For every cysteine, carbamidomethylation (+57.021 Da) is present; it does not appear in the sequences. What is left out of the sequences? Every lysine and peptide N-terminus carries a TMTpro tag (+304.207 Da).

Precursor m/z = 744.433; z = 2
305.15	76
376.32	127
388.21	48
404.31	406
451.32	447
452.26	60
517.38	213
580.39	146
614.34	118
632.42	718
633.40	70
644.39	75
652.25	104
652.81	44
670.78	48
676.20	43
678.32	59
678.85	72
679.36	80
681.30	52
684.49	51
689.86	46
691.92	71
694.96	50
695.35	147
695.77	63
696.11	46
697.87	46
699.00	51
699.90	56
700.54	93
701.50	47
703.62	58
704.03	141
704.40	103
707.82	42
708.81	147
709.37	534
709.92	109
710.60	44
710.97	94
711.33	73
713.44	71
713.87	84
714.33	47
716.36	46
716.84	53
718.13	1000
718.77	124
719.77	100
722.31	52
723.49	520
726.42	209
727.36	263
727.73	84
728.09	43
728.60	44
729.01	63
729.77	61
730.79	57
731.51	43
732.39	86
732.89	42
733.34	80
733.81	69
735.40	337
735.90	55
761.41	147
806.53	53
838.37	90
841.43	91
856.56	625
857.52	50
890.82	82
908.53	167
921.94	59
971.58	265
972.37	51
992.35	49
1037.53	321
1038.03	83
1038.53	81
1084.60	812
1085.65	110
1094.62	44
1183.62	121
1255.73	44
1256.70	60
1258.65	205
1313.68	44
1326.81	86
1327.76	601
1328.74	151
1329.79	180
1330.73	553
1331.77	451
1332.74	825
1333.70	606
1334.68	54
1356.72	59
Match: VLDEFEK
Conf.: 0.99
Also possible: none
Modified residues: only the fixed ones
Formula: C56[13C]14H112N10[15N]4O20
Share of listed intensity explained: 34%
Bonds covered: 6 of 6
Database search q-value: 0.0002
Precursor neutral mass: 1486.851 Da
Stretches of unproven order: none
Fragment ions: [(376.32, "a1"), (404.31, "b1"), (451.32, "y1"), (452.26, "y1 13C"), (517.38, "b2"), (580.39, "y2"), (614.34, "b3-H2O"), (632.42, "b3"), (633.40, "b3 13C"), (727.36, "y3"), (735.40, "parent-H2O^2+"), (761.41, "b4"), (856.56, "y4"), (857.52, "y4 13C"), (908.53, "b5"), (971.58, "y5"), (1037.53, "b6"), (1084.60, "y6"), (1085.65, "y6 13C")]

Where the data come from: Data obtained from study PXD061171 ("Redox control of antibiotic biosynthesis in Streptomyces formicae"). Taxonomy: Streptomyces formicae. The sample: material: whole-cell biomass; medium: SFM agar; time: 5 days growth. The digest was prepared with trypsin. The mass spectrometer used was Orbitrap Eclipse, with CID as the fragmentation method. Fragment m/z values are accurate only to about 0.5.